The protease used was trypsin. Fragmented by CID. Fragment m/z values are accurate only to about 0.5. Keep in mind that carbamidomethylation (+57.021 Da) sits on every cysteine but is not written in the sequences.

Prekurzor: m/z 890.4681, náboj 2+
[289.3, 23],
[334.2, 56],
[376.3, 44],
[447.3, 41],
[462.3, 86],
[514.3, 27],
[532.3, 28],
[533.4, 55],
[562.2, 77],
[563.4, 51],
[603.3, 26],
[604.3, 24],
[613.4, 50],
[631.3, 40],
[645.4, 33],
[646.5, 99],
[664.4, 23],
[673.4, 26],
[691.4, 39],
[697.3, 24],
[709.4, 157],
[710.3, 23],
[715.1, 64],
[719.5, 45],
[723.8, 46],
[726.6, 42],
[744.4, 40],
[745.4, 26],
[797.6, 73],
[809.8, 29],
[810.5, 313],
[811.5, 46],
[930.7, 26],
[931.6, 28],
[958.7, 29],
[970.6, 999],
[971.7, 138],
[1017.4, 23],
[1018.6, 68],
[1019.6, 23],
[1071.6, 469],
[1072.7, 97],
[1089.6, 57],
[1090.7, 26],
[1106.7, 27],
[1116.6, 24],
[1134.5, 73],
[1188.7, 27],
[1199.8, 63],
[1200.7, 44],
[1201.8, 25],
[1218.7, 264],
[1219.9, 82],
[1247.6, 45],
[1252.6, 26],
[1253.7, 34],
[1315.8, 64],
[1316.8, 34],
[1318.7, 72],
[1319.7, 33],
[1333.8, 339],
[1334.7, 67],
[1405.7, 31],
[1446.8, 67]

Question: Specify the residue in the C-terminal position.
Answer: Lysine [K].

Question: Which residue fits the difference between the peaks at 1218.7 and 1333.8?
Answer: Peak-to-peak difference 115.1; matches aspartate (D), residue mass 115.0.

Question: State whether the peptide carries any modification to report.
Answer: No, none to report.

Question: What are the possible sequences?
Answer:
#1 DAFLDFTPQVLASLDK (prob. 99%)

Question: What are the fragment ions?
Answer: y9+ 970.6 | y10+ 1071.6 | y12+ 1333.8 | b7+ 810.5 | y11+ 1218.7 | b6+ 709.4 | y9+ 13C 971.7 | y6+ 646.5 | y10+ 13C 1072.7 | y4+ 462.3 | y11+ 13C 1219.9 | b5+ 562.2 | y14++ 797.6 | b10+ 1134.5 | b12+ 1318.7 | y13+ 1446.8 | y12+ 13C 1334.7 | y12-H2O+ 1315.8 | b3+ 334.2 | y5+ 533.4 | b7+ 13C 811.5 | b11+ 1247.6 | b4+ 447.3 | b6-H2O+ 691.4 | b12+ 13C 1319.7 | b13+ 1405.7 | y7+ 745.4 | b10-H2O+ 1116.6 | b6+ 13C 710.3

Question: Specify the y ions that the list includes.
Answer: y4, y5, y6, y7, y9, y10, y11, y12, y13 and y14.

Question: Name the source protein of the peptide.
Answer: Flagellar assembly protein T C-terminal domain-containing protein (B9G79_08755, A0A1Z3N871, Bdellovibrio bacteriovorus), residues 204 to 219 (other genes whose proteins hold it: 2).

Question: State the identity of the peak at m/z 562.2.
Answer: The peak at m/z 562.2 is assigned to b5+, which represents the first 5 residues (DAFLD), charge 1+.